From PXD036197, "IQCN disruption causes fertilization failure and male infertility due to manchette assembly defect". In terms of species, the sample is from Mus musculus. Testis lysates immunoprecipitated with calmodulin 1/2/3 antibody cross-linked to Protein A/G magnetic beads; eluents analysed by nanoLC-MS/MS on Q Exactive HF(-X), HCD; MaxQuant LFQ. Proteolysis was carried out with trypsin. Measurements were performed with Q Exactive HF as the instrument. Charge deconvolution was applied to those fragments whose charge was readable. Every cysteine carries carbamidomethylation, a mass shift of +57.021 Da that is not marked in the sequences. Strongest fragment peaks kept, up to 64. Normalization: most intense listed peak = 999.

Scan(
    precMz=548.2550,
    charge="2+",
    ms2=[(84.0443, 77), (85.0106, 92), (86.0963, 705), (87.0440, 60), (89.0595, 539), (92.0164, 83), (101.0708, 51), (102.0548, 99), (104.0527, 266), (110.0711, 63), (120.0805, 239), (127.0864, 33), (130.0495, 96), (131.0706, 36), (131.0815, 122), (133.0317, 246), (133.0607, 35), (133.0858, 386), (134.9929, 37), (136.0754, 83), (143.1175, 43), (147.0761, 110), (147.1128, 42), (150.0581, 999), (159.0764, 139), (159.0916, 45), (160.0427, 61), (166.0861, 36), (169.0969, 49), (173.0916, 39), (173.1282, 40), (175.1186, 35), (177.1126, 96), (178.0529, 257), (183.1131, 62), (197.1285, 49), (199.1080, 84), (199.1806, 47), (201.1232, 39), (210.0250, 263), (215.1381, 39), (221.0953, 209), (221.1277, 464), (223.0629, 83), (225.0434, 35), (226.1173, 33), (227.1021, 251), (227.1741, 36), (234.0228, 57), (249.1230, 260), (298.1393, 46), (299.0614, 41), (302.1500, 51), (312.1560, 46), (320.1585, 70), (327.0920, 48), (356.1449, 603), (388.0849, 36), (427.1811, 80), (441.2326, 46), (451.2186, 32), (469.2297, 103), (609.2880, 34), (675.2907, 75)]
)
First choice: TFAPEEISAM [almost certain]
Mods: none
Elemental formula: C48H74N10O17S
Calculated mass: 1094.4954 Da
Mass error: +0.0 ppm
Explained intensity: 50%
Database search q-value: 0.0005
Observed mass: 1094.495 Da
Interpreted peaks:
- y1, 150.06
- y2, 221.10
- b2, 249.12
- b3, 320.16
- b6, 675.29
- b3-18, 302.15
- a2, 221.13
- int(APE), 298.14
- int(PEE), 356.14
- int(APEE), 427.18
- int(PEEI), 469.23
- imm(E-18), 84.04
- imm(L/I), 86.10
- imm(E), 102.05
- imm(M), 104.05
- imm(F), 120.08